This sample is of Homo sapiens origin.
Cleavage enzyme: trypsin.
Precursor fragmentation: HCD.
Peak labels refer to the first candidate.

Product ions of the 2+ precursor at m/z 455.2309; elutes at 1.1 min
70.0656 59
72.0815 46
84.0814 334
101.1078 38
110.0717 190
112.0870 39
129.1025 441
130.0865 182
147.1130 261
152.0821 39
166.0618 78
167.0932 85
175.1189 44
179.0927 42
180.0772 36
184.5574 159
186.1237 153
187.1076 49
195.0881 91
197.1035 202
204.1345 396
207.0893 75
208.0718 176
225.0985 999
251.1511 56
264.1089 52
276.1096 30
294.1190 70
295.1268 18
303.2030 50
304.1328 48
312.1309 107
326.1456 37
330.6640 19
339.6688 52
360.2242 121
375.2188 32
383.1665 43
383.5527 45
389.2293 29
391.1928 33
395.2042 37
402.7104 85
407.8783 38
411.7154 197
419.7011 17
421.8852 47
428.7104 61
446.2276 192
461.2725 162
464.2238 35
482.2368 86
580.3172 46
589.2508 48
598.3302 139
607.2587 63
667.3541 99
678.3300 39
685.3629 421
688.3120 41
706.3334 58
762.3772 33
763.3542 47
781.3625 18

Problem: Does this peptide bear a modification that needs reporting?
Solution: No modification to report.

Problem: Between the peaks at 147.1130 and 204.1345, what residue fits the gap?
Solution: The gap comes to 57.0215. The residue that fits is glycine (G), residue mass 57.0215.

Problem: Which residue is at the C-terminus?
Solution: Lysine [K].

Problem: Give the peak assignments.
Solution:
147.1130  y1 +K
204.1345  y2 +G
303.2030  y3 +V
360.2242  y4 +G
461.2725  y5 +T
598.3302  y6 +H
685.3629  y7 +S
411.7154  y8^2 +H
225.0985  b2 +SH
312.1309  b3 +S
607.2587  b6 +HTG
304.1328  b6^2
706.3334  b7 +V
763.3542  b8 +G
129.1025  y1-H2O
130.0865  y1-NH3
186.1237  y2-H2O
187.1076  y2-NH3
580.3172  y6-H2O
667.3541  y7-H2O
402.7104  y8-H2O^2
207.0893  b2-H2O
294.1190  b3-H2O
589.2508  b6-H2O
295.1268  b6-H2O^2
688.3120  b7-H2O
197.1035  a2
678.3300  a7
446.2276  p-H2O^2
326.1456  int. SHT
383.1665  int. SHTG
395.2042  int. HTGV
72.0815  immonium V
84.0814  immonium K-NH3
101.1078  immonium K
110.0717  immonium H

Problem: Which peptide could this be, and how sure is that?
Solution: SHSHTGVGK (99%)